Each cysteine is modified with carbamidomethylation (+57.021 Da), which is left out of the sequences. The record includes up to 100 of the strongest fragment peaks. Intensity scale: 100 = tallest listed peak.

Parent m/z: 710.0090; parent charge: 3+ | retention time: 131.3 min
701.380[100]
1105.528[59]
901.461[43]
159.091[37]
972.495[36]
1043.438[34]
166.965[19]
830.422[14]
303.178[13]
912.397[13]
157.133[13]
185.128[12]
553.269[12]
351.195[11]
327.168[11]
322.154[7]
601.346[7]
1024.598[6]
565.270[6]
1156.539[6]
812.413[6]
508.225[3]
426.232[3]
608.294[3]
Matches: {"WYAEHGPAMLAAEPTQVEK": 0.90}
Monoisotopic mass: 2127.0095 Da
Backbone bonds with an ion: 6 of 18
Fragment ions: 701.380 y_6, 351.195 y_6²⁺, 830.422 y_7, 901.461 y_8, 972.495 y_9, 912.397 b_8, 1043.438 b_9, 812.413 y_7-H2O, 322.154 a_2, 157.133 int. LA-CO, 185.128 int. LA, 327.168 int. PTQ, 426.232 int. PTQV, 159.091 imm W

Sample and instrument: The biological material was derived from Pseudomonas putida KT2440. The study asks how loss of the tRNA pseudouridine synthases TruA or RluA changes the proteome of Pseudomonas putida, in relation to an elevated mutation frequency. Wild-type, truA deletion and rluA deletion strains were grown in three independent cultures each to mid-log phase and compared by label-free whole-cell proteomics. Recorded for this sample: strain: PaW85 (KT2440 isogenic); material: whole cells; genotype: truA deletion; medium: M9 glucose + casamino acids; time: mid-log phase. The peptides come from proteins digested with trypsin. The spectra were recorded on LTQ Orbitrap XL.